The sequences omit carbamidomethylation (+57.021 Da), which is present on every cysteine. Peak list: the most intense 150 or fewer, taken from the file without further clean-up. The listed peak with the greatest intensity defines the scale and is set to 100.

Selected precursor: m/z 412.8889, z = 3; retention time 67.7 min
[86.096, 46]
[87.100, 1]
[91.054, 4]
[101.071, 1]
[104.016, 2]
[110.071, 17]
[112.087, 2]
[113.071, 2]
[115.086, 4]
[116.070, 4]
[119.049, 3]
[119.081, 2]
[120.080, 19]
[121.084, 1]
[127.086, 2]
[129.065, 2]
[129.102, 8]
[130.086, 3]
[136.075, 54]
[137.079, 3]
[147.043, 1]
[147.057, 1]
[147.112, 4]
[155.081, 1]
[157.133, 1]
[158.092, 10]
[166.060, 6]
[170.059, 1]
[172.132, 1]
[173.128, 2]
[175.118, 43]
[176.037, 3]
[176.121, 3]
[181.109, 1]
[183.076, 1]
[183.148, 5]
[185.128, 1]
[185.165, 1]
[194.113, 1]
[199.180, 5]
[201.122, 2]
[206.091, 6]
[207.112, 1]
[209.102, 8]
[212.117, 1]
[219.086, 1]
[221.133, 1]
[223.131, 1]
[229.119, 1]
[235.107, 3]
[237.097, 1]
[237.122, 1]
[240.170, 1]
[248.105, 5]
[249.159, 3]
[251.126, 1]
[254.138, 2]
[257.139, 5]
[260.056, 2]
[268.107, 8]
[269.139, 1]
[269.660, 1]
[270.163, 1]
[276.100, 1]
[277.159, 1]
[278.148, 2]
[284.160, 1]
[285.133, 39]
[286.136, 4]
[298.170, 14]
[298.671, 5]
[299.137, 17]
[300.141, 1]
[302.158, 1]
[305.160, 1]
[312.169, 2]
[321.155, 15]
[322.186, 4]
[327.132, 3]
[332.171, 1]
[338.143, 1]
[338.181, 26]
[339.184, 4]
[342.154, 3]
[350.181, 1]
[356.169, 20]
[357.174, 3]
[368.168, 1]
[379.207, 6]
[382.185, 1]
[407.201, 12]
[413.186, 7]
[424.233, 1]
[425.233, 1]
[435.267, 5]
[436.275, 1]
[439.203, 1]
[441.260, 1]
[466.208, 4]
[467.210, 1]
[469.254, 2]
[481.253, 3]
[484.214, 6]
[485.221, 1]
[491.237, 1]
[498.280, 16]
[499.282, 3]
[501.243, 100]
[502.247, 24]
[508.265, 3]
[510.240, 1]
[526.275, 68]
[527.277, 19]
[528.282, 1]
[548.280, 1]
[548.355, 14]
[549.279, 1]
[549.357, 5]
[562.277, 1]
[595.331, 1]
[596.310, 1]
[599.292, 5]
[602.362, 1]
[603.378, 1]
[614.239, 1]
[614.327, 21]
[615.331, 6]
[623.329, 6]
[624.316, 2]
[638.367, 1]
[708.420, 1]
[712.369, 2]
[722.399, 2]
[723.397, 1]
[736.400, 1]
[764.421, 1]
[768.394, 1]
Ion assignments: 86.096 (immonium L/I) | 87.100 (immonium L/I isotope) | 110.071 (immonium H) | 112.087 (immonium R-NH3) | 136.075 (immonium Y) | 137.079 (immonium Y isotope) | 158.092 (y1-NH3) | 173.128 (a2) | 175.118 (y1) | 176.121 (y1 isotope) | 201.122 (b2) | 251.126 (b4++) | 338.181 (b3) | 339.184 (b3 isotope) | 501.243 (b4) | 502.247 (b4 isotope) | 562.277 (y9++) | 596.310 (b5-H2O) | 614.327 (b5) | 615.331 (b5 isotope) | 736.400 (y6)
Leading candidate: LSHYLSLM(+15.99)TR, uncertain; AMGDWKLLFR, outside chance

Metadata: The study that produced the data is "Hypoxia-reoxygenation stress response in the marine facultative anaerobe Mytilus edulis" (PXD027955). The analysed material came from Mytilus edulis. Sample details: material: digestive gland mitochondria; extract: phosphoprotein enrichment; treatment: normoxic control. Enzymatic digestion was performed using trypsin. Tandem mass spectra were obtained on Q Exactive.